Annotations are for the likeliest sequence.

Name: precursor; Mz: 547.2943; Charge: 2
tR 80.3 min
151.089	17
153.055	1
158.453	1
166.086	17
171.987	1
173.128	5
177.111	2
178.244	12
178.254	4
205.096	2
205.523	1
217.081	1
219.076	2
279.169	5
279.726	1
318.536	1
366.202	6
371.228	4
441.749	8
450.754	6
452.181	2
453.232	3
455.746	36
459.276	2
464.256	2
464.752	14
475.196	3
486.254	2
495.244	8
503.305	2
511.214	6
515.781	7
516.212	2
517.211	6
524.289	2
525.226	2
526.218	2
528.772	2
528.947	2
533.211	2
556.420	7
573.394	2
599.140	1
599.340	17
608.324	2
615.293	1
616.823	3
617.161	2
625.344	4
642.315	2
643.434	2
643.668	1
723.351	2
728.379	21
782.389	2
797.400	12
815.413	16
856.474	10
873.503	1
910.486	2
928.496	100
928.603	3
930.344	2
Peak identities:
- y1 +F, 166.086
- y2 +I, 279.169
- y3 +S, 366.202
- y4 +E, 495.244
- y5 +L, 608.324
- y6 +D, 723.351
- b3 +KEI, 371.228
- b4 +D, 486.254
- b5 +L, 599.340
- b6 +E, 728.379
- b7 +S, 815.413
- b8 +I, 928.496
- b8^2+, 464.752
- b7-H2O, 797.400
- b8-H2O, 910.486
- b8-H2O^2+, 455.746
- internal-ES, 217.081
Rank 1: KEIDLESIF 0.99
Mods: none | Theoretical neutral mass: 1092.5703 Da | Error: +3.4 ppm | Backbone bonds with an ion: 6 of 8

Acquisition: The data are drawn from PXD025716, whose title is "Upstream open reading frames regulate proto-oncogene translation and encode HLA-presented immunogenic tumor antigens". Derived from Homo sapiens. Immunopeptidome study searching for HLA class I ligands derived from upstream open reading frames (uORFs) in malignant and benign tissues to find tumor-associated antigens. This deposit holds only benign CD34-enriched hematopoietic progenitor cells from five donors, each measured in 3 to 5 technical replicate injections. Recorded for this sample: material: CD34-enriched hematopoietic progenitor cells from mobilized blood; clinical group: benign (no hematological malignancy); extract: HLA class I peptides (W6/32 immunoaffinity); method: nano-LC-MS/MS, Orbitrap Fusion Lumos, CID, positive. No protease digestion was performed before the peptides were measured. Fragmented using CID.